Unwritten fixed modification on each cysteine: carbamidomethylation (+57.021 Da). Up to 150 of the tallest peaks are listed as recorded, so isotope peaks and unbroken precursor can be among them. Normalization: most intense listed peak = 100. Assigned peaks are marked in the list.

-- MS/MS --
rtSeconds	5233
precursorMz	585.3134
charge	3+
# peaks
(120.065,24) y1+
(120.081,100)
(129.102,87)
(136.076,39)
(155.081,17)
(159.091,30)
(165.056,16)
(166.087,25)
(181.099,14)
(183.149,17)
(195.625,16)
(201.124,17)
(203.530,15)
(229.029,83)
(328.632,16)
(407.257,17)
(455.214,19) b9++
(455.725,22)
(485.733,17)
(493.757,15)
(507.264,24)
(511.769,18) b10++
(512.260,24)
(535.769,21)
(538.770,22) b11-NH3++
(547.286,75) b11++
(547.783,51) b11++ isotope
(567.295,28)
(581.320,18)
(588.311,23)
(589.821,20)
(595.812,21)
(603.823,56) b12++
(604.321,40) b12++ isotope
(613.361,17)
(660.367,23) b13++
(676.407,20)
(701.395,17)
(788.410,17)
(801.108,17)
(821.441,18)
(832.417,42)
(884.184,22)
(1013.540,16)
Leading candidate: KNGGLGHMNIALLSDLT
ID confidence: 90%
Error: -0.5 ppm; Backbone bonds with an ion: 6 of 16; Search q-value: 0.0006; Source protein: Thioredoxin-dependent peroxide reductase, mitochondrial (PRDX3, P30048); Location: 149-165; Measured neutral mass: 1752.918 Da; Order not shown by the fragments: K1-N9, S14-L16

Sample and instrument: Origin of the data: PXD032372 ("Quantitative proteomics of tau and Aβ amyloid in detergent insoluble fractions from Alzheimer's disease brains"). The origin of the sample is Homo sapiens. Recorded for this sample: material: frontal cortex; clinical group: Alzheimer's disease. Digestion was done with Lys-N. MS2 spectra: HCD, acquired on Orbitrap Eclipse.